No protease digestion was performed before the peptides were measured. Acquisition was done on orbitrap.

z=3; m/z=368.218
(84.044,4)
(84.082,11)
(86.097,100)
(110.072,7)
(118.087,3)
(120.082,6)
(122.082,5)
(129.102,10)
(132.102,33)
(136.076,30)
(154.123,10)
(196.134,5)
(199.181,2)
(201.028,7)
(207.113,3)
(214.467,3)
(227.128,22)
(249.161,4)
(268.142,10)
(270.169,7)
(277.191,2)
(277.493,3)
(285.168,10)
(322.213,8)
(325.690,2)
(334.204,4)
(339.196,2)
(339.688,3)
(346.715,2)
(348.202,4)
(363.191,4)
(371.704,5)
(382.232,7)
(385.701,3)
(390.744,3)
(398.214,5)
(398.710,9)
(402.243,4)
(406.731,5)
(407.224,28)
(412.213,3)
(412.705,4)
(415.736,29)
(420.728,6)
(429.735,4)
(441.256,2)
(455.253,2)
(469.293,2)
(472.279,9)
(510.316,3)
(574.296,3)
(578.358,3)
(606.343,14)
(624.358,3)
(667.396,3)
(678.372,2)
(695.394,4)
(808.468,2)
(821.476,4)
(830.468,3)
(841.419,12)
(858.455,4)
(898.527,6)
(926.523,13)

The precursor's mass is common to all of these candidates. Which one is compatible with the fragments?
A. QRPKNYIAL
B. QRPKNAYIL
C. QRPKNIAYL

B; QRPKNAYIL. Tally of matched b and y ions: 4 for A, 8 for B and 5 for C.

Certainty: high, 99%
Fragment matches: 84.044 immonium Q-NH3, 84.082 immonium K-NH3, 86.097 immonium L/I, 132.102 y1+, 136.076 immonium Y, 268.142 b2-NH3+, 285.168 b2+, 339.196 b6-H2O++, 339.688 b6-NH3++, 348.202 b6++, 420.728 b7-H2O++, 429.735 b7++, 510.316 b4+, 574.296 int PKNAY, 606.343 b5-H2O+, 624.358 b5+, 678.372 b6-NH3+, 695.394 b6+, 830.468 a7+, 858.455 b7+